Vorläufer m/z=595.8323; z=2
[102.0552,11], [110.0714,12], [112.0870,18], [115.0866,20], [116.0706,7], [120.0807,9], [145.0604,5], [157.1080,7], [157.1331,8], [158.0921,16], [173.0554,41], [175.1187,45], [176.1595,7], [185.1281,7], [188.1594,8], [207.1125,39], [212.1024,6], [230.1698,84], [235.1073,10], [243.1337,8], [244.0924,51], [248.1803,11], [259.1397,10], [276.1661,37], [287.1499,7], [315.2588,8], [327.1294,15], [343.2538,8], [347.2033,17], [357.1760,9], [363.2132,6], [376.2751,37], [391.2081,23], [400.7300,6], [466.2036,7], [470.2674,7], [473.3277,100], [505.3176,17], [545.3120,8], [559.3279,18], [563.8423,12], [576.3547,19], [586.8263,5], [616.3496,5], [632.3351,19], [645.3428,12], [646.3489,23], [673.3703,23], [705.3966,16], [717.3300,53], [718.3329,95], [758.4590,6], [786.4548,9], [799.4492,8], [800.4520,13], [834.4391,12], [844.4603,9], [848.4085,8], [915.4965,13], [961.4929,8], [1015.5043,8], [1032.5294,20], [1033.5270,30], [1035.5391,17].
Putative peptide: [TMT6plex]-LTDNLETR [confident]
Molecular formula: C47[13C]4H88N13[15N]O18
Theoretical neutral mass: 1189.6506 Da
Precursor error: -0.4 ppm
Explained intensity: 29%
Protein: Myelin regulatory factor (Myrf, Q3UR85)
Residues: 688-695
Species: Mus musculus
Observed mass: 1189.650 Da
Stretches of unproven order: T2-D3
Matched peaks: 102.0552 [imm E] | 112.0870 [imm R-NH3] | 157.1080 [y1-H2O] | 158.0921 [y1-NH3] | 175.1187 [y1] | 230.1698 [tag ion] | 259.1397 [y2-NH3] | 276.1661 [y2] | 315.2588 [a1] | 343.2538 [b1] | 559.3279 [b3] | 586.8263 [prec-H2O^2+] | 632.3351 [y5] | 673.3703 [b4] | 758.4590 [a5] | 786.4548 [b5] | 848.4085 [y7] | 915.4965 [b6]

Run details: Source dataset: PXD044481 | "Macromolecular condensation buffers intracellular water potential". The sample comes from Mus musculus. Sample conditions: material: primary lung fibroblasts; tmt channels: control, hypoosmotic, hyperosmotic, low temperature, high temperature (duplicates) mixed in one run. Protease used: trypsin. How were the spectra acquired? On Q Exactive, using HCD.